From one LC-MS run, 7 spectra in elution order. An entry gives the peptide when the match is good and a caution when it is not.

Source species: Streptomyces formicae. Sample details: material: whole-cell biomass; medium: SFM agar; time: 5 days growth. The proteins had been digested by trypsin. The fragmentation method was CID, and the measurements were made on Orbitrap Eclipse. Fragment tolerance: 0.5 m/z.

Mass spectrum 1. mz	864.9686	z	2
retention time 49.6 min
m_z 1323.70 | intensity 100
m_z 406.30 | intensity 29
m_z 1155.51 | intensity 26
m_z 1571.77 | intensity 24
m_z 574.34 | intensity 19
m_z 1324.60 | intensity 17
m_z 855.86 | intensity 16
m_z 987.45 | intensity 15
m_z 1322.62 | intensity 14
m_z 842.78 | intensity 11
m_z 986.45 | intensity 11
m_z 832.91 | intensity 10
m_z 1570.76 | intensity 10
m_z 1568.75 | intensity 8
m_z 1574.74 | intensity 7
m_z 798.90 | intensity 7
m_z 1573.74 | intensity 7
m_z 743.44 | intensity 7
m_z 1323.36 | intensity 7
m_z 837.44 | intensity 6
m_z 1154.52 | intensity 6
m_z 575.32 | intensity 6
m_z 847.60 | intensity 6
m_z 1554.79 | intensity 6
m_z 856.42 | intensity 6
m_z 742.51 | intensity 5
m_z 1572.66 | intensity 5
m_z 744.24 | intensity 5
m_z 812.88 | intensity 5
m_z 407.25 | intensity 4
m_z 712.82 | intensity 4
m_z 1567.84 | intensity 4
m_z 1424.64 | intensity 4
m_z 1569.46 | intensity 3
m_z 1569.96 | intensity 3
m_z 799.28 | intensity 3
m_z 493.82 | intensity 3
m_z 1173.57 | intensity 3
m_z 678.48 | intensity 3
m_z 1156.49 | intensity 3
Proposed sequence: [TMTpro]-TPAPAPGEEAASGLR selected as M+1
Confidence: moderate
Marked peaks:
y10	986.45
y10++	493.82
y14	1322.62
b1	406.30
b5	742.51
y6 or b3	574.34
b1 isotope	407.25

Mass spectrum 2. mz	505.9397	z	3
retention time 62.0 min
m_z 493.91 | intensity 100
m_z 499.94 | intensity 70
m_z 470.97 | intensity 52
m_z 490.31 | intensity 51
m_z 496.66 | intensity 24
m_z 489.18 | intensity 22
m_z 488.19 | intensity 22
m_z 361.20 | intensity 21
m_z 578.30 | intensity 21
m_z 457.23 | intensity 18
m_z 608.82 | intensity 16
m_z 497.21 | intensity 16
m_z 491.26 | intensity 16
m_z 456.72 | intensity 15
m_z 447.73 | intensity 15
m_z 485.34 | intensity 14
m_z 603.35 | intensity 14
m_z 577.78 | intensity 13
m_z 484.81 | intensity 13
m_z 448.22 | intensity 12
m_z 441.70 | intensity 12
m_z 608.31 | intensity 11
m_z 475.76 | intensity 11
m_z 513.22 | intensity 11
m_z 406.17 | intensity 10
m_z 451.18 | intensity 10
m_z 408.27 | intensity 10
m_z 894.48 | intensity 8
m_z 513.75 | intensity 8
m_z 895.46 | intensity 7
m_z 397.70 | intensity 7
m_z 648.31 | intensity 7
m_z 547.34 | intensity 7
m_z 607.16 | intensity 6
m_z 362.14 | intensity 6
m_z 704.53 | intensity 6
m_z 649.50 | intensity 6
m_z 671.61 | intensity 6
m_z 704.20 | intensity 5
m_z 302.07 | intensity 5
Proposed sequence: [TMTpro]-LETYTIEGER selected as M+1
Confidence: very high
Marked peaks:
y3	361.20
y4	490.31
y5	603.35
y5++	302.07
y6	704.53
y8++	484.81
b2	547.34
b3	648.31
b5++	457.23
b6++	513.22
b7++	578.30
b5-H2O	894.48
precursor-H2O+++	499.94
y3 isotope	362.14
y4 isotope	491.26

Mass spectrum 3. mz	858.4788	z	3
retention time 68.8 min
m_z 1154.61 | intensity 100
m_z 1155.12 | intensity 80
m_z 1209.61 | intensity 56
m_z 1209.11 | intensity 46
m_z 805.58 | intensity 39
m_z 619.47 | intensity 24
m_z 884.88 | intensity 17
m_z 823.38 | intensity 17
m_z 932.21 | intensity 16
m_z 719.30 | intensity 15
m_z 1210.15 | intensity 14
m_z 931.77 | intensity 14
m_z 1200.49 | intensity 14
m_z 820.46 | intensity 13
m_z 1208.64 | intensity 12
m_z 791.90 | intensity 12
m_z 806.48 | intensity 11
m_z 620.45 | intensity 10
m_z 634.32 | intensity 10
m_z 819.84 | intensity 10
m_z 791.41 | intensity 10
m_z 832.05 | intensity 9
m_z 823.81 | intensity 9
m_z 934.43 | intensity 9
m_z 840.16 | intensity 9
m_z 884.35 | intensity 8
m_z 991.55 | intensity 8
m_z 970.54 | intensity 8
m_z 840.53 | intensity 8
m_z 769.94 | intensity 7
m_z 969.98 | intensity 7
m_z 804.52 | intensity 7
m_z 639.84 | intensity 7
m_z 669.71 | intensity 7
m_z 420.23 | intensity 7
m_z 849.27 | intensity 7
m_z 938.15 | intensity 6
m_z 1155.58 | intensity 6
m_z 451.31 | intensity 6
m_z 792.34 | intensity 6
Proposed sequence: [TMTpro]-DVDANDASGK[TMTpro]WPSGLK[TMTpro] selected as M+1
Confidence: high
Marked peaks:
y1	451.31
y5	805.58
y6	991.55
y10++	820.46
y13++	970.54
b1	420.23
b3	634.32
b6	934.43
b10++	791.90
b11++	884.88
y5 isotope	806.48

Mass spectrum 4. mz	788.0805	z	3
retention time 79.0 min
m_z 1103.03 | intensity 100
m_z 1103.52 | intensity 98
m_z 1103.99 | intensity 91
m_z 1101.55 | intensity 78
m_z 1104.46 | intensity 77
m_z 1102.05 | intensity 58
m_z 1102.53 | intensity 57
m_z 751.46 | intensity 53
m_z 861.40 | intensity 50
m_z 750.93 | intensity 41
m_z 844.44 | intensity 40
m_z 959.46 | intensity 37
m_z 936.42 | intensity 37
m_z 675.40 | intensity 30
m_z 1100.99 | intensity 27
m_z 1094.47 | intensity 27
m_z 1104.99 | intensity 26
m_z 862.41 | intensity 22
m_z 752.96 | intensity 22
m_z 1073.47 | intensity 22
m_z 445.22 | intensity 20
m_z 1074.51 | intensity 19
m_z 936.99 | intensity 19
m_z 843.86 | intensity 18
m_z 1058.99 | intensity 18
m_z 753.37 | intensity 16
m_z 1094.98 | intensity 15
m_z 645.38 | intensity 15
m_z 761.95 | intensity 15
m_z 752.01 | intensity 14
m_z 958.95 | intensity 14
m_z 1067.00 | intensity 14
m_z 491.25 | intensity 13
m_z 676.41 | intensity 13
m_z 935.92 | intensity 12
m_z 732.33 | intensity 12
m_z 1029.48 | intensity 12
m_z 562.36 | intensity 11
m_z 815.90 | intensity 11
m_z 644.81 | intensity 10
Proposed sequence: [TMTpro]-WALPGGFVRPDESAEGAAAR selected as M+1
Confidence: very high
Marked peaks:
y5	445.22
y7	645.38
y8	732.33
y9	861.40
y11	1073.47
y17++	843.86
y19++	936.42
b1	491.25
b2	562.36
b3	675.40
b9++	644.81
b11++	750.93
b12++	815.90
b15++	959.46
b18++	1058.99
b19++	1094.47
b3 isotope	676.41
y9 isotope	862.41

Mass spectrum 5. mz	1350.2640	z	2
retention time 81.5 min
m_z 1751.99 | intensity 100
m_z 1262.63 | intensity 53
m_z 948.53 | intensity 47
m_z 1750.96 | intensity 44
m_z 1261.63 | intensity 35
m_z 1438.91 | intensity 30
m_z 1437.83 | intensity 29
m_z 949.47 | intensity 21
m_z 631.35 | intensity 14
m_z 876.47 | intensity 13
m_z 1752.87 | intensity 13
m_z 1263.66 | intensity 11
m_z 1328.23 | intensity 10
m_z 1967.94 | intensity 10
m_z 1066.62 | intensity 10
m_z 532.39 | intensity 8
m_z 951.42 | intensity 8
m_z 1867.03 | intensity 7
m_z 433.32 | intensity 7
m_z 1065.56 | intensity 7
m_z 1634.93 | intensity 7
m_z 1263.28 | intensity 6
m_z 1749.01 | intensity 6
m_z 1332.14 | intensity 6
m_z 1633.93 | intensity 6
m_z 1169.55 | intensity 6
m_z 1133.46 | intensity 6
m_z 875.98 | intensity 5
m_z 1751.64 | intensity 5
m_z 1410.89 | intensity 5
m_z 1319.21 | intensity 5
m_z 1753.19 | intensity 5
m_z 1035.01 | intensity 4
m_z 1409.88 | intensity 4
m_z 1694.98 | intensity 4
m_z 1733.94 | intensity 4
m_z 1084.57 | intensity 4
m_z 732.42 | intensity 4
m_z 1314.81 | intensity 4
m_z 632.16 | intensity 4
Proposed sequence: [TMTpro]-GAVVTTDGK[TMTpro]PVN[Deamidated]WSGISVFR
Confidence: low
Runners-up: [TMTpro]-GAVVTTDGK[TMTpro]PVNWSGISVFR selected as M+1 [very low]
Deamidation and a 13C precursor both add about 1 Da.
Marked peaks for the leading candidate:
y8	951.42
y9	1066.62
y11	1262.63
y12	1694.98
y13	1751.99
y13++	876.47
y14	1867.03
y15	1967.94
y16++	1035.01
y17++	1084.57
y19++	1169.55
b2	433.32
b3	532.39
b4	631.35
b5	732.42
b7	948.53
b9	1437.83
b11	1633.93
b12	1749.01
b19++	1263.28
y13-H2O	1733.94
a9	1409.88
b4 isotope	632.16
b7 isotope	949.47
b9 isotope	1438.91
b11 isotope	1634.93
y13 isotope	1752.87

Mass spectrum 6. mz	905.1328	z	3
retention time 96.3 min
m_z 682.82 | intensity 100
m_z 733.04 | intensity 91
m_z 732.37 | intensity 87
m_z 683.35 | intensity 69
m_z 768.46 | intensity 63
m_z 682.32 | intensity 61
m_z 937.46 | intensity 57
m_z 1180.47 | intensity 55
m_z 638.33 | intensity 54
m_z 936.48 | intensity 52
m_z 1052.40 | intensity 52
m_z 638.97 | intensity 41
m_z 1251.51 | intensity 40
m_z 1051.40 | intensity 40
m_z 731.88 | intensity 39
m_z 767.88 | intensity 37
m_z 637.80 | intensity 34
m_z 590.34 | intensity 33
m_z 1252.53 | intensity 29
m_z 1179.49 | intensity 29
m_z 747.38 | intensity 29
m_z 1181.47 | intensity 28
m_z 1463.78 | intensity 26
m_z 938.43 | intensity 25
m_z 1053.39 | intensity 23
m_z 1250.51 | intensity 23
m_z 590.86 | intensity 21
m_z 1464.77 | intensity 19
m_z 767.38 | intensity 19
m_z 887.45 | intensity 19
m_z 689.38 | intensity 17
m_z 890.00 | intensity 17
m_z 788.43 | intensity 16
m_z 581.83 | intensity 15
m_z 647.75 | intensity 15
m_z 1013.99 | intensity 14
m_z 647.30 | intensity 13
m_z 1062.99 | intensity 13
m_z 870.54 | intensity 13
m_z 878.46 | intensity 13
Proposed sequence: [TMTpro]-FAQQVAETLAVAQDPASYDEVR selected as M+1
Confidence: high
Marked peaks:
y6	768.46
y8	936.48
y9	1051.40
y10	1179.49
y11	1250.51
b5	878.46
b11++	732.37
b15++	937.46
y10++ or b8++	590.34
y14++ or b12++	767.38

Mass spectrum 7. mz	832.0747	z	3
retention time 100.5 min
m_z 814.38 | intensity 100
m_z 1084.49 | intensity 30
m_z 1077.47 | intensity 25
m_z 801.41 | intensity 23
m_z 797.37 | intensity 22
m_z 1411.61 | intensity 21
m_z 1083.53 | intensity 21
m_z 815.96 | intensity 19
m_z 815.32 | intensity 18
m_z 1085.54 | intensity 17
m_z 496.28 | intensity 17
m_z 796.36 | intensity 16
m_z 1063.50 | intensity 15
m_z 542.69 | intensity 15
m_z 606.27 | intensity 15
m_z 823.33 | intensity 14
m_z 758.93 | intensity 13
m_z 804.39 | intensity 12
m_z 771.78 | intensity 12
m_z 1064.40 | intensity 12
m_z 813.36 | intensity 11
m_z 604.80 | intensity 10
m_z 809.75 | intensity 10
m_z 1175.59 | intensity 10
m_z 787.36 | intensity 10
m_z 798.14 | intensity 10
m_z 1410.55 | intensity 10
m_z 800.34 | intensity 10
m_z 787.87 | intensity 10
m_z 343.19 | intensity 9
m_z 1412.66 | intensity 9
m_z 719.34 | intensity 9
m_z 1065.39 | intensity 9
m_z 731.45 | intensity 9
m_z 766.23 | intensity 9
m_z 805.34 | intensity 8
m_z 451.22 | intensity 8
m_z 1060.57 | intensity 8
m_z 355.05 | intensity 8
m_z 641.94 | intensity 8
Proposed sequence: [TMTpro]-FADYFDFAEPFTELPSHR selected as M+1
Confidence: moderate
Marked peaks:
y4	496.28
y9	1083.53
y9++	542.69
b4	801.41
b6	1063.50
b9	1410.55
b6 isotope	1064.40